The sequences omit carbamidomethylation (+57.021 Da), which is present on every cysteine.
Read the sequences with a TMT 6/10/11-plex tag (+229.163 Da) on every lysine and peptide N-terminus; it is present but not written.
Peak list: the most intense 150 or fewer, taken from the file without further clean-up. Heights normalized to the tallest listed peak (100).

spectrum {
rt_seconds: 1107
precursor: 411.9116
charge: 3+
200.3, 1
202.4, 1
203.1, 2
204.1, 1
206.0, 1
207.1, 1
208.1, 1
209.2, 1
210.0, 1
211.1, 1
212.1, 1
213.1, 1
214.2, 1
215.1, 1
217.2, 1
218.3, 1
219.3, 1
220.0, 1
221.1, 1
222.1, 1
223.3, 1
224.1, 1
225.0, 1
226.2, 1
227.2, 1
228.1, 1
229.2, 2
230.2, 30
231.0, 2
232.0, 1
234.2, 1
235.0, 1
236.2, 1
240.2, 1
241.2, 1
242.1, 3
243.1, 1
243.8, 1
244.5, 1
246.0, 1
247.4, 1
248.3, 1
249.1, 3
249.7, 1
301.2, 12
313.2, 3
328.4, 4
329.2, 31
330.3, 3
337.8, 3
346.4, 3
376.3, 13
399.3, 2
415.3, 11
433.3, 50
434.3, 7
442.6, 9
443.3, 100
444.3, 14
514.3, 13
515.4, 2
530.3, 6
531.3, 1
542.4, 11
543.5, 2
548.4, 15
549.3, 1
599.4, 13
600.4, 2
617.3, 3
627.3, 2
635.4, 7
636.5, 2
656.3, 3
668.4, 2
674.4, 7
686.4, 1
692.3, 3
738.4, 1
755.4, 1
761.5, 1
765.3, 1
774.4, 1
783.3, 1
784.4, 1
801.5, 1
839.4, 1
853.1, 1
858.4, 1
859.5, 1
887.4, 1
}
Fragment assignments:
376.3: y1
433.3: y2
548.4: y3
635.4: y4
692.3: y5
329.2: b1
443.3: b2
542.4: b3
599.4: b4
530.3: y3-H2O
617.3: y4-H2O
674.4: y5-H2O
337.8: y5-H2O 2+
301.2: a1
514.3: a3
415.3: a2 or y2-H2O
434.3: y2 M+1
444.3: b2 M+1
531.3: y3-H2O M+1
543.5: b3 M+1
549.3: y3 M+1
600.4: b4 M+1
636.5: y4 M+1
Call: VNVGSDGK, 99%
PTMs: only the fixed ones
Matched intensity: 79%
Observed mass: 1232.713 Da
Residues the ladder does not order: none

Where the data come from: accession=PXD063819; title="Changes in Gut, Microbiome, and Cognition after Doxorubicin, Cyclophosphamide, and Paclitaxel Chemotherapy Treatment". Organism of origin: Mus musculus. Cleaved with trypsin. Instrument: Orbitrap Eclipse. The fragment scans are low resolution (about ±0.5 m/z).